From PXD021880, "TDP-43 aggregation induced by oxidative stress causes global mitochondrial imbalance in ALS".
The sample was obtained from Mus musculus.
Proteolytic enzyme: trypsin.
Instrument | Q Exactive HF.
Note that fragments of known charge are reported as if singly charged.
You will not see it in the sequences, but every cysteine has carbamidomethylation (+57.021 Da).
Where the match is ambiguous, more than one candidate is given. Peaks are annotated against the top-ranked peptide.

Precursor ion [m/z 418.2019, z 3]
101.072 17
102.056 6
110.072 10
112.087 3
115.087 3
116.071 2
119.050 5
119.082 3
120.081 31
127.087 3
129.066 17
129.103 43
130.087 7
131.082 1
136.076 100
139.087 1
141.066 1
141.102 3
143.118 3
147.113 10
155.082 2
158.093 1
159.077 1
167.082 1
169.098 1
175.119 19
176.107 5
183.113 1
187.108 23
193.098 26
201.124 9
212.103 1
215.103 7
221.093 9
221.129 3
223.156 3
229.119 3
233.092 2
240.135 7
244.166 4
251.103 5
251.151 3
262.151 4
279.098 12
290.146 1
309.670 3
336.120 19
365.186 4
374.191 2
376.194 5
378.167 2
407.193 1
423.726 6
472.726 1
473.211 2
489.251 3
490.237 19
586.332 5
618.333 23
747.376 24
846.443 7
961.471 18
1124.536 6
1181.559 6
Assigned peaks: y1 +R at 175.119, y2 +S at 262.151, y3 +N at 376.194, y4 +N at 490.237, y5 +K at 618.333, y5++ at 309.670, y6 +E at 747.376, y6++ at 374.191, y7 +V at 846.443, y7++ at 423.726, y8 +D at 961.471, y9 +Y at 1124.536, y10 +G at 1181.559, b2 +AG at 129.066, y1-NH3 at 158.093, y4-NH3 at 473.211, y6-H2O++ at 365.186, y8-NH3++ at 472.726, a2 at 101.072, int(DV-CO) at 187.108, int(GY-CO) at 193.098, int(VE-CO) at 201.124, int(DV) at 215.103, int(GY) at 221.093, int(VE) at 229.119, int(YD-CO) at 251.103, int(YD) at 279.098, int(GYD) at 336.120, int(YDV) at 378.167, imm. E at 102.056, imm. R-NH3 at 112.087, imm. Y at 136.076
Peptide matches:
1) AGYDVEKNNSR - confident, 99%
Mass error: -0.4 ppm | Intensity explained: 70% | Bond coverage: 10 of 10 | Neutral mass: 1251.584 Da | Order taken from the database: none